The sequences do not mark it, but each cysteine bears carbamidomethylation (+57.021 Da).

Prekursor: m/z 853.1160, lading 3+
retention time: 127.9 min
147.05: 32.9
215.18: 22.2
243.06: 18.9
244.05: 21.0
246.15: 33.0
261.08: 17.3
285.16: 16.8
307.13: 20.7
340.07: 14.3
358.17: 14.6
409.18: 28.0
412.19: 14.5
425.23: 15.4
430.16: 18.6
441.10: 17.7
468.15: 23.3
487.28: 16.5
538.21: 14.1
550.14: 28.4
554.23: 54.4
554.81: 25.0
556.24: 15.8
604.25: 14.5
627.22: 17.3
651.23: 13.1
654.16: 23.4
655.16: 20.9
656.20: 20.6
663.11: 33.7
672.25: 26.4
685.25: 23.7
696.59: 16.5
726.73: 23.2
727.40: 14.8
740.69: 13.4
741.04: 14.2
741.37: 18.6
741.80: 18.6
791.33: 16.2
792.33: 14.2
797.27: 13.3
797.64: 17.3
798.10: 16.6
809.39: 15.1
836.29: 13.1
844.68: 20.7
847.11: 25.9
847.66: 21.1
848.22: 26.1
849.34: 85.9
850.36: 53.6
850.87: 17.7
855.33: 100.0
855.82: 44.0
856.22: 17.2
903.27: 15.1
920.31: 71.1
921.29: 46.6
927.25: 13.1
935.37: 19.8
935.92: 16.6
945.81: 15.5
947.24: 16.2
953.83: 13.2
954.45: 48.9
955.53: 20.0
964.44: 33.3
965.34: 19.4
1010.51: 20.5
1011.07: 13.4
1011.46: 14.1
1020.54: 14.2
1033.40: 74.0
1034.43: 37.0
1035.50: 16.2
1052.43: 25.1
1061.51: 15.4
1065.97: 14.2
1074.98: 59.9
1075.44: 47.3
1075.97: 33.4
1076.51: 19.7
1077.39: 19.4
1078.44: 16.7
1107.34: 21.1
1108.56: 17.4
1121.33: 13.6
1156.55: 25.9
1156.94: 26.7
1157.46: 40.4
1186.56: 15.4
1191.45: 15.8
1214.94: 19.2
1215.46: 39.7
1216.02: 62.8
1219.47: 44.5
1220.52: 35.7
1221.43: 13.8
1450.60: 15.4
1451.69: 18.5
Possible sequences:
- KGENFIFRDPYLLDPTLEYVK	0.99
Mods: none | Precursor error: -0.1 ppm | Cleavages seen: 12 of 20 | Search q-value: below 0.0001 | Source protein: Breast cancer anti-estrogen resistance protein 3 homolog (Bcar3, Q9QZK2) | Position in protein: 93-113 | Protein's organism: Mus musculus
Assignments:
  147.05 y1
  215.18 b4²⁺
  246.15 y2
  409.18 y3
  425.23 y7²⁺
  538.21 y4
  554.23 b9²⁺
  651.23 y5
  672.25 b6-NH3
  741.37 b12²⁺
  797.64 b13²⁺
  836.29 b7
  847.11 p-H2O³⁺
  849.34 y7
  850.36 y7 M+1
  855.33 b14²⁺
  954.45 b16²⁺
  964.44 y8
  965.34 y8 M+1
  1010.51 b17²⁺
  1065.97 b18-H2O²⁺
  1074.98 b18²⁺
  1156.55 b19²⁺
  1186.56 y19²⁺ or b10-H2O
  1215.46 y20²⁺

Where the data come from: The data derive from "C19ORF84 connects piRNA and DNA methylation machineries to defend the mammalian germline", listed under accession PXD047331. The origin of the sample is Mus musculus. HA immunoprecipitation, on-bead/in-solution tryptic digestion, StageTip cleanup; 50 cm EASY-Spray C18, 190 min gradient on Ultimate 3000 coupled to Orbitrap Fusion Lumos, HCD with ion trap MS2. Proteins were digested with trypsin. Run on Orbitrap Fusion Lumos, fragmented with HCD. Fragment masses are of low resolution, good to about 0.5 m/z.